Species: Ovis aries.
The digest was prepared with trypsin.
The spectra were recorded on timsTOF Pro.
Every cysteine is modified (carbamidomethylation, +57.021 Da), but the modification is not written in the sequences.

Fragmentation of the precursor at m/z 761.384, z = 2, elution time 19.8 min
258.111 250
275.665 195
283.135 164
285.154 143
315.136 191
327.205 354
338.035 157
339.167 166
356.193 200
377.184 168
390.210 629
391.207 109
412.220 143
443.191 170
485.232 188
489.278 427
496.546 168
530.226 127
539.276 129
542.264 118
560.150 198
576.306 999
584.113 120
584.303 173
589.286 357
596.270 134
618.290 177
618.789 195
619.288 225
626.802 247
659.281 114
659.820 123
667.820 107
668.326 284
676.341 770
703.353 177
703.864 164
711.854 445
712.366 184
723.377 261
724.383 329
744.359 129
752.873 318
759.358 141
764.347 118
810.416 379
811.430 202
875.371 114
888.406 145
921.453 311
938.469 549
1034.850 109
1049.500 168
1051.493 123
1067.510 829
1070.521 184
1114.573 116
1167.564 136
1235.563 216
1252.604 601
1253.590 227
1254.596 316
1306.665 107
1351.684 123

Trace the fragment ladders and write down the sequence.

Precursor (2+) at m/z 761.384: neutral mass 1520.753 Da.

Reading from the C-terminal end, the y series starts at water plus a proton (19.018):
y? 390.210: +371.192 = a gap, left open
y? 489.278: +99.068 = V
y? 576.306: +87.028 = S
y? 723.377: +147.071 = F
y? 810.416: +87.039 = S
y? 938.469: +128.053 = Q
y? 1067.510: +129.041 = E
y? 1252.604: +185.094 = a gap that may be A + N, or G + Q (this step gives no order)
y? 1351.684: +99.080 = V
From the final y ion to the whole peptide (MH+): 170.08 = a gap, left open

b series read N-terminus first; origin at a proton (1.007):
b? 327.205: +326.198 = a gap, left open
b? 584.303: +257.098 = a gap that may be A + W, or C(+57.02) + P, or E + Q (this step gives no order)
b? 712.366: +128.063 = Q

Across the two ladders, b 327.205 to the complement of y 1252.604: 57.04 = G
Across the two ladders, b 327.205 to the complement of y 1067.510: 128.05 = Q

Together the steps give [170.08]VGQEQSFSV[371.192], with each open stretch written as its mass.

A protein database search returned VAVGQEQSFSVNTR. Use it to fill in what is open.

The gap of 170.08 is VA, calculated 170.106.
The gap of 371.192 is NTR, calculated 371.192.
The peptide's calculated mass is 1520.758 Da.

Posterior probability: 99%
Ion assignments: 390.210 y3 | 489.278 y4 | 576.306 y5 | 723.377 y6 | 810.416 y7 | 938.469 y8 | 1067.510 y9 | 1252.604 y11 | 626.802 y11²⁺ | 1351.684 y12 | 676.341 y12²⁺ | 711.854 y13²⁺ | 327.205 b4 | 584.303 b6 | 712.366 b7 | 921.453 y8-NH3 | 1049.500 y9-H2O | 589.286 y10-H2O²⁺ | 1235.563 y11-NH3 | 618.290 y11-NH3²⁺ | 667.820 y12-NH3²⁺ | 703.353 y13-NH3²⁺ | 1114.573 b11-H2O | 752.873 parent-NH3²⁺ | 258.111 int QE | 356.193 int AVGQ | 443.191 int GQEQ | 618.789 y11-NH3²⁺ iso1 | 619.288 y11-NH3²⁺ iso2